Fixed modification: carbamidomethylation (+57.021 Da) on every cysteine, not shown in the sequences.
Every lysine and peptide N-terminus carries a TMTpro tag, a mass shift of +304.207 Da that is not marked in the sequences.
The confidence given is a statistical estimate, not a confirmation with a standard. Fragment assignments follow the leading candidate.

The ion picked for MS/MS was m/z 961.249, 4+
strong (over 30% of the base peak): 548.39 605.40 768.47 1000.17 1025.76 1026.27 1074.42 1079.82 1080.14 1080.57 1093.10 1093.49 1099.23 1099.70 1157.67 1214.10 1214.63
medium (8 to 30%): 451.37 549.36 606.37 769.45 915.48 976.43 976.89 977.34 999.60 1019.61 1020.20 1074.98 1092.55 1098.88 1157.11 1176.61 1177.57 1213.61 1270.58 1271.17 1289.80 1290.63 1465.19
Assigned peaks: y1 451.37, y2 548.39, y3 605.40, y4 768.47, y5 915.48, y24 3+ 1099.70, b12 2+ 999.60, b13 2+ 1092.55, b14 2+ 1157.11, b15 2+ 1214.10, b16 2+ 1270.58, b8-H2O 1214.63, y2 M+1 549.36, y3 M+1 606.37, y4 M+1 769.45
Candidate peptides:
1) QLENSLNEFGEKWELNSGDGAFYGPK, 90%
Formula: C155[13C]21H264N36[15N]6O53; Protein match: Threonine--tRNA ligase 1, cytoplasmic (TARS1, P26639); Position in protein: 518-543; Precursor neutral mass: 3840.967 Da; Stretches of unproven order: Q1-L2, E3-K12, S17-A21

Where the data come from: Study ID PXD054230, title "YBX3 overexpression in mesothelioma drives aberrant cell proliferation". In terms of species, the sample is from Homo sapiens. Sample details: material: cultured cells; mixed conditions: mesothelioma patient-derived cell lines 7T, 8T, 13T and healthy primary control cells. The enzyme used for digestion was trypsin. Spectra from Orbitrap Fusion Lumos, fragmentation method CID. Expect fragment mass errors of up to 0.5 m/z.